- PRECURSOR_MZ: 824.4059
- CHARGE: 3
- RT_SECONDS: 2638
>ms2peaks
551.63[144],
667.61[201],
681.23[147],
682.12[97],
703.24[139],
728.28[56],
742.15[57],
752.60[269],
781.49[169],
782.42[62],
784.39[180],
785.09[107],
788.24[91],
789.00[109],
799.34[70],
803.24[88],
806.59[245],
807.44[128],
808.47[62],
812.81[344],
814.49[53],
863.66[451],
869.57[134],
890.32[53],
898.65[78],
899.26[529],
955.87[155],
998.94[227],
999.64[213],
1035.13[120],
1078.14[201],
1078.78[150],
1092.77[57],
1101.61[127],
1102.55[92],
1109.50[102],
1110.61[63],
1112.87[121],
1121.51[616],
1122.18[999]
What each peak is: 869.57 y(8), 667.61 y(12) 2+, 703.24 y(13) 2+, 784.39 y(14) 2+, 863.66 y(16) 2+, 899.26 y(17) 2+, 955.87 y(18) 2+, 998.94 y(19) 2+, 1078.14 y(21) 2+, 1121.51 y(22) 2+, 728.28 b(8)-H2O, 799.34 b(9)-H2O
Match: TQSSASLAASYAAQQHPQAAASYR[Label:13C(6)] (prob. 0.90)
Error: +1.1 ppm
From protein: RNA-binding protein 14 (Rbm14, Q8C2Q3)
Position in protein: 518-541
Species: Mus musculus

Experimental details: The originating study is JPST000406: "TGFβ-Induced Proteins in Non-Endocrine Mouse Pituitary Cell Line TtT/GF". The sample originates from Mus musculus. Enzymatic digestion was performed using trypsin. Measurements were performed with LTQ Orbitrap as the instrument. The fragment scans are low resolution (about ±0.5 m/z).